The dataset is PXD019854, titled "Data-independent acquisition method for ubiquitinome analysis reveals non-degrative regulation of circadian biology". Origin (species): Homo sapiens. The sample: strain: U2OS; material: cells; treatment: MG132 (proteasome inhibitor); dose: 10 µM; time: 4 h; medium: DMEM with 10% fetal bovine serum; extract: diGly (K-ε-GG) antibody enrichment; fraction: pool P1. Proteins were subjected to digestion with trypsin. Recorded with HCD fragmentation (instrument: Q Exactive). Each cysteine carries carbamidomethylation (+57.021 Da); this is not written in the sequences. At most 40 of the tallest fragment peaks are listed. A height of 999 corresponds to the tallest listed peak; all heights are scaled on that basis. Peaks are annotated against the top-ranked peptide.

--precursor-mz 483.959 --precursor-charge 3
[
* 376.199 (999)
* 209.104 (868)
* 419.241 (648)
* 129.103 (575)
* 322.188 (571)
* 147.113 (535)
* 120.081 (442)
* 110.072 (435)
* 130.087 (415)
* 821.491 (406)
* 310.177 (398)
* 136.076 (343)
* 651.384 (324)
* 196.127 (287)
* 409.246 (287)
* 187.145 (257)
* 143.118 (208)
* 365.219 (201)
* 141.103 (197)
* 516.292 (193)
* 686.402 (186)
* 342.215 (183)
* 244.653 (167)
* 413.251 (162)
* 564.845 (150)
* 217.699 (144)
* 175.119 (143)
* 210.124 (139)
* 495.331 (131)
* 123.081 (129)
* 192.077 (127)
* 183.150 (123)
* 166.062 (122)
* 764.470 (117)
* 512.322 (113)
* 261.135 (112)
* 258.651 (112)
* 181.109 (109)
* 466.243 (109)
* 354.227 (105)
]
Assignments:
209.104  b_2
419.241  b_4
129.103  y_1-H2O
322.188  b_3
147.113  y_1
110.072  imm. H
130.087  y_1-NH3
821.491  y_6
310.177  y_2
136.076  imm. Y
651.384  y_4
409.246  y_3
365.219  internal PPLG
516.292  b_5
686.402  b_7
342.215  internal K[GG]V
413.251  internal GLK[GG]
564.845  y_9 2+
210.124  b_4 2+
764.470  y_5
512.322  internal GLK[GG]V
258.651  b_5 2+
181.109  a_2
Suggested sequence: AHIPPLGLK[GG]VYK (0.99)
PTMs: a diglycine remnant of ubiquitin on K9
Calculated mass: 1448.8504 Da
Matched intensity: 66%
Organism: Homo sapiens
Precursor neutral mass: 1448.855 Da
Residues whose order the peaks leave open: A1-H2